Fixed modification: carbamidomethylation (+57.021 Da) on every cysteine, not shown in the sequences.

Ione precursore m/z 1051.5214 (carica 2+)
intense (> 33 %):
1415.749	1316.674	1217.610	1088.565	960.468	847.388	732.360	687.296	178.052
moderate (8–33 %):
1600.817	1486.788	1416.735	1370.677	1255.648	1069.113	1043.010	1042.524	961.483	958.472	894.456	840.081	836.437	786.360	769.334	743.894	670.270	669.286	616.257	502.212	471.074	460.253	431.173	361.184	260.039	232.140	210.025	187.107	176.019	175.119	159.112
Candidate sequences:
- SVEDANAVVEKLN[Deamidated]GNTVEGR, probability 99%
Modifications: deamidation on N13; Chemical formula: C86H144N26O35; Precursor error: -0.2 ppm; Bond coverage: 15 of 19; Neutral mass: 2101.028 Da; Stretches of unproven order: S1-V2, E3-D4, G14-T16
Fragment matches: y8 (847.388), y7 (732.360), y12 (1316.674), y9 (960.468), y11 (1217.610), y10 (1088.565), y13 (1415.749), b7 (687.296), b7-NH3 (670.270), b13 (1370.677), y2 (232.140), y16 2+ (836.437), a2 (159.112), b8-NH3 (769.334), y14 (1486.788), b7-H2O (669.286), precursor-NH3 2+ (1043.010), b12 (1255.648), b8 (786.360), precursor-H2O 2+ (1042.524), b5 (502.212), y15 (1600.817), b6 (616.257), y14 2+ (743.894), y18 2+ (958.472), b2 (187.107), y3 (361.184), y1 (175.119), b4 (431.173), y4 (460.253)

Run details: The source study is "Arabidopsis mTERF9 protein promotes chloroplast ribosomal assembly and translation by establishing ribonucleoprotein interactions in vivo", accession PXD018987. organism=Arabidopsis thaliana. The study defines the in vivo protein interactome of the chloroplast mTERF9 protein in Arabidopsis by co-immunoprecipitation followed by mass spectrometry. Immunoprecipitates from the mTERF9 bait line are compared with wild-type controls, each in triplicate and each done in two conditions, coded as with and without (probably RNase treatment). The peptides result from digestion with trypsin. Analysis was carried out on Q Exactive.